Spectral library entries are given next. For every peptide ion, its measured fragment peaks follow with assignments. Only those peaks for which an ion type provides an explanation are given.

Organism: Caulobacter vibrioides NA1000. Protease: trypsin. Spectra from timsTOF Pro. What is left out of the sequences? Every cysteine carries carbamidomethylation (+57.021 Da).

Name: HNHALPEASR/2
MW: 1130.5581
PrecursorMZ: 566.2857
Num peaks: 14
252.112 11 b2
322.190 3 int. HAL
323.148 2 int. NHA
333.186 1 y3
371.155 6 b3-H2O
556.264 2 b5-NH3
557.284 4 precursor-H2O^2
559.284 35 y5
672.368 14 y6
743.402 27 y7
863.438 7 y8-NH3
880.464 22 y8
994.506 17 y9
1131.562 100 precursor
ID confidence: 99%

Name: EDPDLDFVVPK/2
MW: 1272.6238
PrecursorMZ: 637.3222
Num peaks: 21
227.065 13 b2-H2O
244.165 30 y2
245.075 17 b2
326.169 8 int. PDL
343.234 9 y3
362.172 7 int. DFV
439.146 14 b4-H2O
441.200 20 int. DPDL
461.236 5 int. DFVV
475.256 5 int. LDFV
515.284 100 y9^2
552.229 34 b5-H2O
588.267 26 int. PDLDF
667.256 26 b6-H2O
687.335 26 int. PDLDFV
704.396 38 y6
814.326 18 b7-H2O
817.484 27 y7
932.505 24 y8
1029.563 62 y9
1144.586 17 y10
ID confidence: 99%

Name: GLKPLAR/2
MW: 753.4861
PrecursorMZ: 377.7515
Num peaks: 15
228.650 2 y4^2
229.130 2 y2-NH3
281.196 2 b3-H2O
282.180 2 b3-NH3
299.204 1 b3
342.210 5 y3-NH3
359.239 6 y3
369.241 3 precursor-NH3^2
396.255 1 b4
410.278 4 int. KPLA
438.280 2 y4-H2O
439.270 12 y4-NH3
456.292 100 y4
567.363 4 y5-NH3
584.387 17 y5
ID confidence: 98%

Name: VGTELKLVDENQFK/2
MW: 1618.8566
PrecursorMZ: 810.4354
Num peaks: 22
294.181 5 y2
344.184 1 int. TEL
387.187 5 b4
405.214 2 y3-NH3
472.273 9 a5
500.271 11 b5
536.292 13 y4
665.322 6 y5
681.871 2 y11^2
741.449 6 b7
760.900 5 y13^2
780.357 3 y6
801.432 2 precursor-H2O^2
801.937 4 precursor-NH3^2
840.524 2 b8
879.427 8 y7
955.548 8 b9
975.480 4 y8-NH3
992.510 10 y8
1120.596 3 y9
1326.672 1 b12
1619.861 100 precursor
ID confidence: 99%

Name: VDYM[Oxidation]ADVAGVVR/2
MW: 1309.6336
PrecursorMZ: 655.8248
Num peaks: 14
334.108 10 int. M[Oxidation]AD
378.168 11 b3
430.276 11 y4
433.172 6 int. M[Oxidation]ADV
458.735 10 y9-NH3^2
467.241 21 y9^2
497.167 10 int. DYM[Oxidation]A
501.310 5 y5
600.385 43 y6
647.307 18 precursor-NH3^2
786.440 100 y8
933.479 6 y9
1096.550 8 y10
1310.639 36 precursor
ID confidence: 99%